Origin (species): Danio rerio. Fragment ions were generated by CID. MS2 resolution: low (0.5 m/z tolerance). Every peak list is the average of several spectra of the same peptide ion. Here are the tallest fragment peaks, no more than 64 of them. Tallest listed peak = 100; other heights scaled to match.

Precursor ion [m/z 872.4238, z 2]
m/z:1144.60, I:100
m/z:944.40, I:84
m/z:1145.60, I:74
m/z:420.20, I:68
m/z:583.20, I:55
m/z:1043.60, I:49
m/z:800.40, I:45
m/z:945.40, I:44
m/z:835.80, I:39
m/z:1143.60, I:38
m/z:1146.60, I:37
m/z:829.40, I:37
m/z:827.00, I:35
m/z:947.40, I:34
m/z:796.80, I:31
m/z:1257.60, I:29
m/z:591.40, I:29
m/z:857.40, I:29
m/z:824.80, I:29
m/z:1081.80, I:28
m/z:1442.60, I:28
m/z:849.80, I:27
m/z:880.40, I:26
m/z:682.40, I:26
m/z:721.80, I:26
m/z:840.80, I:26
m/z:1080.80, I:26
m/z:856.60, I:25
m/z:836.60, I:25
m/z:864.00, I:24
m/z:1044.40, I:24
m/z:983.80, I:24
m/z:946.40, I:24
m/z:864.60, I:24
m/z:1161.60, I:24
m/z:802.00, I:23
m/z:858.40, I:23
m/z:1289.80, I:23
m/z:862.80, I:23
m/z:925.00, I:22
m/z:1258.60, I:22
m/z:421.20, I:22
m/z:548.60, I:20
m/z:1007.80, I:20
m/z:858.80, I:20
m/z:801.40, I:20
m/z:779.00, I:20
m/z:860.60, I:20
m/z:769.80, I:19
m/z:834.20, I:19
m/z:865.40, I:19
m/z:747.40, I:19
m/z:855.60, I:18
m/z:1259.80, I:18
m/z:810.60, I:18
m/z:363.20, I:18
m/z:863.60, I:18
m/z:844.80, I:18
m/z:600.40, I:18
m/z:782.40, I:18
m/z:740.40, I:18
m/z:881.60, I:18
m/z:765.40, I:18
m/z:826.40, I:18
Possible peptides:
1. TSIGQITVDM(ox)VYGGMR (99%)
Molecular formula: C73H122N20O25S2
Calculated monoisotopic mass: 1742.8331 Da
Explained intensity: 47%
Protein match: Citrate synthase, mitochondrial (cs, Q7ZVY5)
Location: 60-75
Species: Danio rerio
Residues whose order the peaks leave open: T1-I3, G4-Q5, G14-R16
Identified fragments: 1144.60 is y10 | 944.40 is y8 | 1145.60 is y10 iso1 | 420.20 is y4 | 583.20 is y5 | 1043.60 is y9 | 800.40 is b8 | 945.40 is y8 iso1 | 1143.60 is b11-H2O | 829.40 is y7 | 1257.60 is y11 | 1442.60 is y13 | 682.40 is y6 | 721.80 is y13^2 | 1044.40 is y9 iso1 | 1161.60 is b11 | 1258.60 is y11 iso1 | 421.20 is y4 iso1 | 801.40 is b8 iso1 | 363.20 is y3 | 600.40 is b6 | 782.40 is b8-H2O